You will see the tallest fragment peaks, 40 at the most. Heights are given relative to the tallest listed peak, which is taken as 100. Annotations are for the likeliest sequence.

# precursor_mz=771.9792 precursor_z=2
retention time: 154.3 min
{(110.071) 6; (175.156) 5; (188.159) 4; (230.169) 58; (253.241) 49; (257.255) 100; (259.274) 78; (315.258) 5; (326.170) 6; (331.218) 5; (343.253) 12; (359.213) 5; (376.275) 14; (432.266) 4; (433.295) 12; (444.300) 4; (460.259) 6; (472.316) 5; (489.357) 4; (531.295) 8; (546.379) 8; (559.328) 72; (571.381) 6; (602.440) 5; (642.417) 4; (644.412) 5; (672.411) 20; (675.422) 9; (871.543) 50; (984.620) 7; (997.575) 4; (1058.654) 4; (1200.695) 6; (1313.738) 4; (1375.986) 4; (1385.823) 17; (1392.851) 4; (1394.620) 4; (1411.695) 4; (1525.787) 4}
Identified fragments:
ion	m/z
y1	376.275
y2	433.295
y3	546.379
y4	675.422
y6	871.543
y7	984.620
y9	1200.695
b1	343.253
b2	444.300
b3	559.328
b4	672.411
b7	997.575
a1	315.258
a4	644.412
int(DIP)	326.170
cleaved tag	230.169
First choice: [TMT6plex]-LTDIPVEIGK[TMT6plex] 99%
Elemental formula: C65[13C]8H125N13[15N]2O20; Theoretical neutral mass: 1541.9434 Da; Matched intensity: 46%; Protein match: Protein scribble (MGAL_10B085492, A0A8B6F0T3); Location: 110-119; Protein's organism: Mytilus galloprovincialis

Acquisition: Sample: Mytilus galloprovincialis. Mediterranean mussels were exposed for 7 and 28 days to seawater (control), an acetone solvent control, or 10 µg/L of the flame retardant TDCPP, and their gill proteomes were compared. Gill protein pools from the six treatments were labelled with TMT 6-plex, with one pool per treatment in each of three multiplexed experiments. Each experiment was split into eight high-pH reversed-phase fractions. The sample: run type: fraction series; material: gills; mixed conditions: control, solvent control (acetone) and TDCPP 10 µg/L at 7 and 28 days; extract: high pH reversed-phase peptide fraction; fraction: fraction 5. The digestion used trypsin. Spectrometer: LTQ Orbitrap Elite.